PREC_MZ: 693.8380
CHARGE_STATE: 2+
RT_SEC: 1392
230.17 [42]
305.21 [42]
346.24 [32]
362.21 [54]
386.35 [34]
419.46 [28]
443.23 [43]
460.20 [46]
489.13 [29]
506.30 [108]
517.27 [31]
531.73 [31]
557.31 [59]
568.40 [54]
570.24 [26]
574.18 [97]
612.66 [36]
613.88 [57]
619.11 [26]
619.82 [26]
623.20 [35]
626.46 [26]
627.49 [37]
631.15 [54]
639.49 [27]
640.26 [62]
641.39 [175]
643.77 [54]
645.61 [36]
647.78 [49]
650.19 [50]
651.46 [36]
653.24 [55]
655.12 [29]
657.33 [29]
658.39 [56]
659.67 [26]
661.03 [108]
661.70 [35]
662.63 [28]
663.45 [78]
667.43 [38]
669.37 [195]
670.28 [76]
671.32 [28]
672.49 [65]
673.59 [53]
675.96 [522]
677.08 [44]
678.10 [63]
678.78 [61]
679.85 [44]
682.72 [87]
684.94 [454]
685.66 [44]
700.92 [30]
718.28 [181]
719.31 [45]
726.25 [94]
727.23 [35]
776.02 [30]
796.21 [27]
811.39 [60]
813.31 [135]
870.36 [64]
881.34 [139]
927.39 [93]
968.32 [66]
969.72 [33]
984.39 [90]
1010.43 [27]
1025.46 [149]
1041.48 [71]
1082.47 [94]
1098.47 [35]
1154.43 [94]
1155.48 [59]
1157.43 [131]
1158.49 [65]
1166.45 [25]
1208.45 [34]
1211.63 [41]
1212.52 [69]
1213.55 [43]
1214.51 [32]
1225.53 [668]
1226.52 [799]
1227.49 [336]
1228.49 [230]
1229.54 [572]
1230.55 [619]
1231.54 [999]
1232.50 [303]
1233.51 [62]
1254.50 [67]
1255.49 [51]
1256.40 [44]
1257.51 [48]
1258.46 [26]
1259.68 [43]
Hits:
- (tmtpro)-GGSYGSGGGGGGGR: 99%
Formula: C49[13C]7H88N18[15N]2O21; Precursor error: +0.4 ppm; Matched intensity: 24%; Bond coverage: 12 of 13; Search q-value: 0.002; From protein: Keratin, type II cytoskeletal 1 (KRT1, P04264); Termini: one end was not made by the enzyme; Residues the ladder does not order: none
Identified fragments: 346.24 y4, 460.20 y6, 517.27 y7, 574.18 y8, 718.28 y10, 881.34 y11, 968.32 y12, 1025.46 y13, 362.21 b1, 506.30 b3, 669.37 b4, 726.25 b5, 813.31 b6, 870.36 b7, 927.39 b8, 984.39 b9, 1041.48 b10, 1098.47 b11, 1212.52 b13, 641.39 a4, 684.94 parent-H2O²⁺, 670.28 b4 13C, 719.31 y10 13C, 727.23 b5 13C, 1213.55 b13 13C

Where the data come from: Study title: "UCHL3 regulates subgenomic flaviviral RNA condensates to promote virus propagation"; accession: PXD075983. Species: Homo sapiens. The sample: strain: HEK293; material: streptavidin pulldown of cell lysate; extract: biotinylated proteins (BASU proximity labelling, streptavidin enrichment); mixed conditions: ZIKV sfRNA-BoxB or control RNA motif, Zika virus or mock infection. Protein digestion was performed with trypsin. Instrument: Q Exactive HF, CID. The fragment scans are low resolution (about ±0.5 m/z).